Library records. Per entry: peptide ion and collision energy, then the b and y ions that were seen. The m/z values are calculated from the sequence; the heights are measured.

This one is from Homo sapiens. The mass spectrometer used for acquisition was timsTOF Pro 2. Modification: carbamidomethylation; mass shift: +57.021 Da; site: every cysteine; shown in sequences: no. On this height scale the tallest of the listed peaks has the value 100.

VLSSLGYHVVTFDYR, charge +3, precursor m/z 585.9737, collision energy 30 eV
338.182	81	y2
518.764	38	y8^2
600.278	33	y4
600.296	40	y9^2
701.325	16	y5
728.865	16	y12^2
772.381	100	y13^2
800.394	19	y6
899.462	17	y7
1036.521	35	y8
1199.584	38	y9
1456.722	16	y12

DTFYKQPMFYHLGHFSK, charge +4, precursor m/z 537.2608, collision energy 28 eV
217.082	27	b2
364.150	67	b3
381.213	81	y3
413.222	100	y7^2
494.754	52	y8^2
506.234	48	b8^2
518.272	27	y4
527.214	12	b4
568.288	11	y9^2
575.294	42	y5
633.808	44	y10^2
655.309	45	b5
682.334	12	y11^2
688.378	13	y6
783.367	56	b6
810.411	23	y13^2
825.437	46	y7
883.411	11	b14^2
988.500	16	y8
1363.662	53	y11

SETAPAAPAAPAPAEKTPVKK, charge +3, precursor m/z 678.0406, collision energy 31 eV
217.082	21	b2
318.130	55	b3
389.167	26	b4
471.329	11	y4
486.219	21	b5
499.306	15	y9^2
534.824	28	y10^2
557.257	22	b6
572.377	23	y5
583.351	42	y11^2
618.869	33	y12^2
628.294	23	b7
654.388	11	y13^2
700.472	23	y6
702.914	100	y14^2
738.433	34	y15^2
773.951	26	y16^2
822.478	55	y17^2
857.996	17	y18^2
900.551	22	y8
908.520	24	y19^2
997.604	10	y9
1068.641	4	y10
1165.694	26	y11
1236.731	18	y12
1307.768	4	y13
1404.821	4	y14

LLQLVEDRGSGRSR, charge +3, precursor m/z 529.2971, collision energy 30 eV
355.234	81	b3
388.218	57	y7^2
445.731	74	y8^2
468.318	17	b4
510.252	74	y9^2
556.309	71	b10^2
559.787	83	y10^2
616.329	64	y11^2
619.327	87	y6
662.870	46	b12^2
680.358	100	y12^2
736.900	88	y13^2
775.428	32	y7